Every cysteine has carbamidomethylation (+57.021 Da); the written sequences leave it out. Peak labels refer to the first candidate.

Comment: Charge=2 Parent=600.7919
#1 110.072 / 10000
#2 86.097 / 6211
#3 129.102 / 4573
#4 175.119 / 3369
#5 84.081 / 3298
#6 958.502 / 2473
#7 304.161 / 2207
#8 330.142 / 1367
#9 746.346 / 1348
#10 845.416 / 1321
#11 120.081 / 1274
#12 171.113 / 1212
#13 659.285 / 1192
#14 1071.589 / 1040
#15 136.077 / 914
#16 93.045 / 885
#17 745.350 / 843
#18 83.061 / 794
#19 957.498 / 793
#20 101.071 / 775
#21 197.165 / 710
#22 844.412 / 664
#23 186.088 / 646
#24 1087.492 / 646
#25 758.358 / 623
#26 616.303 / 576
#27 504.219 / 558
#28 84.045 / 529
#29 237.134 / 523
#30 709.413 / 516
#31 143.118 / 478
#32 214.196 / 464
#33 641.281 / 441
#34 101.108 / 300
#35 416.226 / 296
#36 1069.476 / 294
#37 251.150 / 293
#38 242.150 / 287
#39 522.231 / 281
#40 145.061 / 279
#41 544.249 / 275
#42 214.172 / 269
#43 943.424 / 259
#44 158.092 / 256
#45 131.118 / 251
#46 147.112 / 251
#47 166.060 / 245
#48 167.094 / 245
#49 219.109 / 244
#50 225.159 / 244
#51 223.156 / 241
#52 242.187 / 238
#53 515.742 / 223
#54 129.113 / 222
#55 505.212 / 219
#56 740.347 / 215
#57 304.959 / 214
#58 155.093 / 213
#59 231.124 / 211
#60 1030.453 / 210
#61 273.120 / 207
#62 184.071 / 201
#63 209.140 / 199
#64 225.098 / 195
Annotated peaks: 175.119 [y_1 +R] | 304.161 [y_2 +E] | 522.231 [y_3 +W[Dioxidation]] | 659.285 [y_4 +H] | 758.358 [y_5 +V] | 515.742 [y_8(2+) +SGQ] | 1087.492 [y_9 +G] | 544.249 [y_9(2+)] | 171.113 [b_2 +IG] | 158.092 [y_1-NH3] | 504.219 [y_3-H2O] | 641.281 [y_4-H2O] | 740.347 [y_5-H2O] | 1069.476 [y_9-H2O] | 143.118 [a_2] | 145.061 [internal-GS] | 186.088 [internal-GQ] | 209.140 [internal-VH-CO] | 237.134 [internal-VH] | 273.120 [internal-SGQ] | 330.142 [internal-GSGQ] | 84.045 [imm E-H2O] | 86.097 [imm L/I] | 101.071 [imm Q] | 110.072 [imm H] | 129.113 [imm R]
Possible sequences: {"IGSGQVHW[Dioxidation]ER": 0.90}
PTMs: dioxidation on W8 | Chemical formula: C51H77N17O17 | Theoretical neutral mass: 1199.5683 Da | Share of listed intensity explained: 55% | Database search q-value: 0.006 | Neutral mass: 1199.569 Da

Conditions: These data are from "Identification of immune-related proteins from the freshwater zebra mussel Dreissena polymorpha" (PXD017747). The sample originates from Dreissena polymorpha. The peptides come from proteins digested with trypsin. Tandem mass spectra were obtained on Q Exactive HF.